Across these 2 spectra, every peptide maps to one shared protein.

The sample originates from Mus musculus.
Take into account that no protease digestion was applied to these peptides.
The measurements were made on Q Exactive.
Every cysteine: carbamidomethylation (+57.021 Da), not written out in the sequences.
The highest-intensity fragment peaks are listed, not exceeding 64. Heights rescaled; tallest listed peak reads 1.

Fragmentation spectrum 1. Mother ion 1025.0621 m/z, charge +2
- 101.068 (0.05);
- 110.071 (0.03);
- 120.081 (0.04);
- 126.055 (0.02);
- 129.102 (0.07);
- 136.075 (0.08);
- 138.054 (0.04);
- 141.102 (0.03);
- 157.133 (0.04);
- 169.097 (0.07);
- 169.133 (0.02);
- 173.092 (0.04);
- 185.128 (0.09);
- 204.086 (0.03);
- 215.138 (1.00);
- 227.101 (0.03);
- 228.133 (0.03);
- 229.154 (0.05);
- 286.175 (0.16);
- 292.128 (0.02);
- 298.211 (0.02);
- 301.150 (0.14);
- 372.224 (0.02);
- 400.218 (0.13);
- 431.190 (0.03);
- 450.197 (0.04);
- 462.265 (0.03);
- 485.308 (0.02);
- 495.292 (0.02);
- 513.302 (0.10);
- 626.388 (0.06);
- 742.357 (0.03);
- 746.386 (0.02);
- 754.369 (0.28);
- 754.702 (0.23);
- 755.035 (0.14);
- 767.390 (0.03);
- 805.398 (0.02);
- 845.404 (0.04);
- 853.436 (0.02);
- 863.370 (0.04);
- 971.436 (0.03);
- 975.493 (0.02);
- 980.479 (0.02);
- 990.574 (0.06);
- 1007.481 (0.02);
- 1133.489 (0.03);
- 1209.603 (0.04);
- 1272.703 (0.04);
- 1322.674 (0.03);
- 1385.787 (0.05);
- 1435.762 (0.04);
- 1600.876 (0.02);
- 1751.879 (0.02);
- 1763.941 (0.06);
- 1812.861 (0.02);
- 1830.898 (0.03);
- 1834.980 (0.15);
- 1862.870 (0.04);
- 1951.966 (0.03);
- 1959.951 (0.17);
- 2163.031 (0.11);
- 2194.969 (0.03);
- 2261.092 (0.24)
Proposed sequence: TAQVIILNHPGQISAGYAPV (0.99)
Marked peaks: 215.14: y2 | 286.18: y3 | 1834.98: b18 | 301.15: b3 | 400.22: b4 | 513.30: b5 | 136.08: Imm-Y | 169.10: internal AP | 1763.94: b17 | 990.57: b9 | 626.39: b6 | 1385.79: b13 | 173.09: b2 | 1272.70: b12 | 110.07: Imm-H | 228.13: internal QV | 141.10: internal AP-CO | 1600.88: b16 | 372.22: a4 | 485.31: a5 | 495.29: b5-H2O | 292.13: internal AGY

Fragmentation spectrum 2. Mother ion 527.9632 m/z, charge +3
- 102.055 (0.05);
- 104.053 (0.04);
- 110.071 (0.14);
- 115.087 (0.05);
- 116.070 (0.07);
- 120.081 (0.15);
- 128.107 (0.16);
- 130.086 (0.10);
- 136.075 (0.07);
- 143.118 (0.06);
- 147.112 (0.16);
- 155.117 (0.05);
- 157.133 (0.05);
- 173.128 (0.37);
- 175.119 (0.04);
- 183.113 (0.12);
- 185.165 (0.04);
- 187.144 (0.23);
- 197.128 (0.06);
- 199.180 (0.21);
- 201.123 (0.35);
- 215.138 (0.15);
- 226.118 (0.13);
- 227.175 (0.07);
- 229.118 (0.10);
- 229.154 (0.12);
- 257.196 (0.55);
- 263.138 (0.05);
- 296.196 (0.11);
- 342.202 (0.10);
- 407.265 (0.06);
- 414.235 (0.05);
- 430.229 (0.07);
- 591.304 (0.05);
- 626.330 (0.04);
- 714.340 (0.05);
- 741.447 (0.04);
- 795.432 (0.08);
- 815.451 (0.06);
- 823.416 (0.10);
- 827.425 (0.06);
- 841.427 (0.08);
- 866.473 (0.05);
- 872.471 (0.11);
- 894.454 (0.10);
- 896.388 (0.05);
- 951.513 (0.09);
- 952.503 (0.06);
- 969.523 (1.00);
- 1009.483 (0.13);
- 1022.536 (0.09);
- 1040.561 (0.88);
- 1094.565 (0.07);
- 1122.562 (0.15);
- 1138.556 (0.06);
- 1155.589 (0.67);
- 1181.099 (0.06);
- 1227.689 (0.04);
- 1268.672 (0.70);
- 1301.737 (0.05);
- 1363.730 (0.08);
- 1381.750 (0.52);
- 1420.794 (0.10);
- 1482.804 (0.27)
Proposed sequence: VTIIDAPGHRDFIK (0.99)
Marked peaks: 969.52: y8 | 1040.56: y9 | 1268.67: y11 | 1155.59: y10 | 1381.75: y12 | 173.13: a2 | 201.12: b2 | 1482.80: y13 | 187.14: internal TI-CO | 199.18: internal II-CO | 147.11: y1 | 120.08: Imm-F | 215.14: internal TI | 110.07: Imm-H | 226.12: internal APG | 183.11: b2-H2O | 872.47: y7 | 296.20: b3-H2O | 229.12: internal ID | 130.09: y1-NH3 | 342.20: internal IID | 951.51: y8-H2O | 227.18: internal II | 1138.56: y10-NH3 | 815.45: y6 | 952.50: y8-NH3 | 407.27: y3 | 197.13: internal TI-H2O | 626.33: y11-NH3 2+

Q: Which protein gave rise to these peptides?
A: Elongation factor 1-alpha 1 (Eef1a1, P10126).

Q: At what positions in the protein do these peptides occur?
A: VTIIDAPGHRDFIK (87-100), TAQVIILNHPGQISAGYAPV (341-360).

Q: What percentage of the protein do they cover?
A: That is 34 of 462 residues, so 7%.